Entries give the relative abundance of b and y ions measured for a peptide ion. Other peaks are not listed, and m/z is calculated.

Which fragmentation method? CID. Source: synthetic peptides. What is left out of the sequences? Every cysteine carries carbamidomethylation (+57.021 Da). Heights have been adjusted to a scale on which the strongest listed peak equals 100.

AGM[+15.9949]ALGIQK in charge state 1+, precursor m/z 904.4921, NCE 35
275.1714 = 5 "y2+"
276.1013 = 4 "b3+"
347.1384 = 9 "b4+"
388.2554 = 14 "y3+"
445.2769 = 87 "y4+"
460.2224 = 26 "b5+"
517.2439 = 45 "b6+"
558.3610 = 45 "y5+"
629.3981 = 42 "y6+"
630.3279 = 100 "b7+"
758.3865 = 52 "b8+"
776.4335 = 24 "y7+"
833.4550 = 4 "y8+"

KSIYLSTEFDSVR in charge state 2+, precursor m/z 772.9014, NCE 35
216.1343 = 1 "b2+"
274.1874 = 1 "y2+"
329.2183 = 5 "b3+"
361.2194 = 23 "y3+"
376.6823 = 1 "y6++"
397.2263 = 1 "b7++"
427.2061 = 1 "y7++"
461.7477 = 1 "b8++"
470.7222 = 1 "y8++"
476.2463 = 6 "y4+"
492.2816 = 8 "b4+"
527.2642 = 1 "y9++"
535.2819 = 1 "b9++"
605.3657 = 22 "b5+"
608.7958 = 1 "y10++"
623.3148 = 21 "y5+"
636.3113 = 1 "b11++"
665.3379 = 1 "y11++"
685.8455 = 1 "b12++"
692.3978 = 7 "b6+"
752.3574 = 17 "y6+"
793.4454 = 3 "b7+"
853.4050 = 29 "y7+"
922.4880 = 12 "b8+"
940.4371 = 100 "y8+"
1053.5211 = 52 "y9+"
1069.5564 = 3 "b9+"
1184.5834 = 19 "b10+"
1216.5845 = 40 "y10+"
1271.6154 = 1 "b11+"
1329.6685 = 17 "y11+"
1370.6838 = 3 "b12+"
1416.7006 = 28 "y12+"

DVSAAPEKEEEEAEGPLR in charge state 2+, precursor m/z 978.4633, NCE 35
288.2030 = 1 "y2+"
302.1347 = 1 "b3+"
373.1718 = 2 "b4+"
385.2558 = 1 "y3+"
442.2773 = 21 "y4+"
444.2089 = 4 "b5+"
464.2245 = 1 "b9++"
515.2460 = 1 "y9++"
541.2617 = 1 "b6+"
571.3198 = 4 "y5+"
579.7673 = 1 "y10++"
593.2672 = 1 "b11++"
642.3569 = 13 "y6+"
643.8148 = 8 "y11++"
670.3043 = 1 "b7+"
693.3070 = 1 "b13++"
708.3361 = 2 "y12++"
756.8625 = 59 "y13++"
757.8283 = 3 "b14++"
771.3995 = 13 "y7+"
792.3810 = 20 "y14++"
798.3992 = 1 "b8+"
827.8996 = 9 "y15++"
834.8654 = 1 "b16++"
871.4156 = 35 "y16++"
891.4074 = 1 "b17++"
900.4421 = 13 "y8+"
920.9498 = 38 "y17++"
927.4418 = 5 "b9+"
1029.4847 = 16 "y9+"
1056.4844 = 4 "b10+"
1158.5273 = 28 "y10+"
1185.5270 = 6 "b11+"
1286.6223 = 19 "y11+"
1314.5696 = 4 "b12+"
1385.6067 = 2 "b13+"
1415.6649 = 4 "y12+"
1512.7177 = 100 "y13+"
1514.6493 = 13 "b14+"
1571.6708 = 1 "b15+"
1583.7548 = 9 "y14+"
1654.7919 = 2 "y15+"
1668.7235 = 1 "b16+"
1741.8239 = 1 "y16+"
1781.8076 = 2 "b17+"

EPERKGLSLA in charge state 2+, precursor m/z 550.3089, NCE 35
203.1390 = 3 "y2+"
227.1026 = 1 "b2+"
290.1711 = 3 "y3+"
294.6894 = 1 "y6++"
320.6743 = 1 "b5++"
349.1850 = 1 "b6++"
356.1452 = 1 "b3+"
372.7400 = 23 "y7++"
403.2551 = 3 "y4+"
405.7271 = 2 "b7++"
449.2431 = 2 "b8++"
460.2766 = 2 "y5+"
485.7876 = 100 "y9++"
505.7851 = 16 "b9++"
512.2463 = 2 "b4+"
588.3715 = 4 "y6+"
640.3413 = 4 "b5+"
697.3628 = 2 "b6+"
744.4727 = 11 "y7+"
810.4468 = 5 "b7+"
873.5153 = 2 "y8+"
897.4789 = 1 "b8+"
970.5680 = 1 "y9+"
1010.5629 = 1 "b9+"

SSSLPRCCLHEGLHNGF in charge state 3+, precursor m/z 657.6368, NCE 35
223.1077 = 2 "y2+"
262.1034 = 4 "b3+"
294.1505 = 2 "y5++"
337.1506 = 8 "y3+"
375.1874 = 3 "b4+"
387.1825 = 3 "y7++"
394.6896 = 3 "b7++"
455.7119 = 7 "y8++"
472.2402 = 5 "b5+"
474.2096 = 12 "y4+"
512.2540 = 10 "y9++"
531.2469 = 6 "b9++"
587.2936 = 15 "y5+"
592.2693 = 7 "y10++"
599.7764 = 55 "b10++"
628.3413 = 14 "b6+"
644.3151 = 16 "y6+"
664.2977 = 4 "b11++"
672.2846 = 3 "y11++"
692.8085 = 8 "b12++"
749.3505 = 41 "b13++"
750.3351 = 15 "y12++"
773.3577 = 17 "y7+"
788.3719 = 6 "b7+"
798.8616 = 35 "y13++"
817.8799 = 100 "b14++"
855.4036 = 14 "y14++"
874.9014 = 3 "b15++"
898.9196 = 36 "y15++"
903.4121 = 14 "b16++"
910.4166 = 11 "y8+"
942.4356 = 6 "y16++"
948.4026 = 5 "b8+"
1023.5007 = 2 "y9+"
1061.4867 = 14 "b9+"
1183.5312 = 1 "y10+"
1198.5455 = 2 "b10+"
1327.5881 = 1 "b11+"
1384.6096 = 1 "b12+"
1497.6937 = 1 "b13+"
1499.6631 = 1 "y12+"

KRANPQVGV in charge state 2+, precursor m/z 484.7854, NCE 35
175.1077 = 3 "y2+"
274.1761 = 7 "y3+"
284.1717 = 1 "b5++"
285.2033 = 2 "b2+"
348.2010 = 10 "b6++"
356.2405 = 1 "b3+"
397.7352 = 100 "b7++"
402.2347 = 1 "y4+"
426.2459 = 31 "b8++"
470.2834 = 16 "b4+"
499.2875 = 8 "y5+"
567.3362 = 1 "b5+"
613.3304 = 1 "y6+"
684.3675 = 1 "y7+"
695.3947 = 22 "b6+"
794.4631 = 5 "b7+"
840.4686 = 1 "y8+"
851.4846 = 1 "b8+"

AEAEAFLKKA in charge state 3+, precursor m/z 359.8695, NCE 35
201.0870 = 24 "b2+"
218.1499 = 1 "y2+"
230.1681 = 1 "y4++"
272.1241 = 1 "b3+"
303.7023 = 1 "y5++"
339.2209 = 3 "y6++"
401.1667 = 1 "b4+"
403.7422 = 6 "y7++"
430.7292 = 1 "b8++"
439.2607 = 100 "y8++"
459.3289 = 1 "y4+"
472.2038 = 1 "b5+"
494.7767 = 2 "b9++"
503.7820 = 17 "y9++"
606.3973 = 1 "y5+"
677.4344 = 1 "y6+"
732.3563 = 1 "b7+"
806.4771 = 1 "y7+"

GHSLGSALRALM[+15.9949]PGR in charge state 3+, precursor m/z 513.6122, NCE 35
165.1002 = 1 "y3++"
175.1190 = 1 "y1+"
195.0876 = 18 "b2+"
198.1055 = 1 "b4++"
226.6162 = 1 "b5++"
232.1404 = 1 "y2+"
238.6179 = 1 "y4++"
270.1323 = 1 "b6++"
282.1197 = 4 "b3+"
295.1600 = 1 "y5++"
305.6508 = 1 "b7++"
329.1932 = 2 "y3+"
362.1928 = 1 "b8++"
395.2037 = 2 "b4+"
408.7291 = 1 "y7++"
440.2434 = 1 "b9++"
452.2252 = 1 "b5+"
465.2711 = 2 "y8++"
475.7620 = 1 "b10++"
476.2286 = 2 "y4+"
532.3040 = 1 "b11++"
539.2573 = 1 "b6+"
544.3057 = 2 "y10++"
572.8164 = 14 "y11++"
589.3126 = 1 "y5+"
605.8217 = 1 "b12++"
610.2944 = 1 "b7+"
629.3585 = 64 "y12++"
654.3481 = 1 "b13++"
660.3497 = 2 "y6+"
672.8745 = 100 "y13++"
682.8588 = 1 "b14++"
723.3784 = 1 "b8+"
816.4509 = 1 "y7+"
879.4796 = 2 "b9+"
929.5349 = 1 "y8+"
950.5167 = 1 "b10+"
1063.6007 = 1 "b11+"
1210.6361 = 1 "b12+"